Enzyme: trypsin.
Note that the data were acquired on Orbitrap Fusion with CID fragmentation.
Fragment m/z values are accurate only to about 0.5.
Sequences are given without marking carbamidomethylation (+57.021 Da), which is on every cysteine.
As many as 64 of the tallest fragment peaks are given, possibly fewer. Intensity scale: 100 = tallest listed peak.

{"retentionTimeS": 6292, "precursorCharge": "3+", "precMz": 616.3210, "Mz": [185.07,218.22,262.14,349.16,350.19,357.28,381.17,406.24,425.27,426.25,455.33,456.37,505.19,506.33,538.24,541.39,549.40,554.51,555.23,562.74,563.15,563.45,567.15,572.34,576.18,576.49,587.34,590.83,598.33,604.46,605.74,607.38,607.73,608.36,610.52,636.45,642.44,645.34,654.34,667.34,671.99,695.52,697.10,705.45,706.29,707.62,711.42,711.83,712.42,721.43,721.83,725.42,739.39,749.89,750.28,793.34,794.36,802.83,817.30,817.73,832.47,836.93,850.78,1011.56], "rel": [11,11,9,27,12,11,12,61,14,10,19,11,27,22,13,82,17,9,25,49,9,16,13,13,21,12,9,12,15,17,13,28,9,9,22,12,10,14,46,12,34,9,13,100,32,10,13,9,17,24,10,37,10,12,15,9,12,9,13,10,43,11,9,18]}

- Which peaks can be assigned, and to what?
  {"218.22": "y2", "349.16": "y3", "406.24": "y4", "505.19": "y5", "576.18": "y6", "705.45": "y7", "697.10": "y14 2+", "817.73": "y16 2+", "455.33": "b4", "712.42": "b7", "636.45": "b12 2+", "671.99": "b13 2+", "721.43": "b14 2+", "749.89": "b15 2+", "562.74": "b11-H2O 2+", "610.52": "precursor-H2O 3+", "706.29": "y7 M+1"}

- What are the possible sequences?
  1. VNQIGSITESIEAVGMAK, very strong, 99%

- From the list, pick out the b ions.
  b4, b7, b12, b13, b14 and b15.

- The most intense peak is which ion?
  m/z 705.45 is labelled y7, which refers to the last 7 residues (EAVGMAK), charge 1+.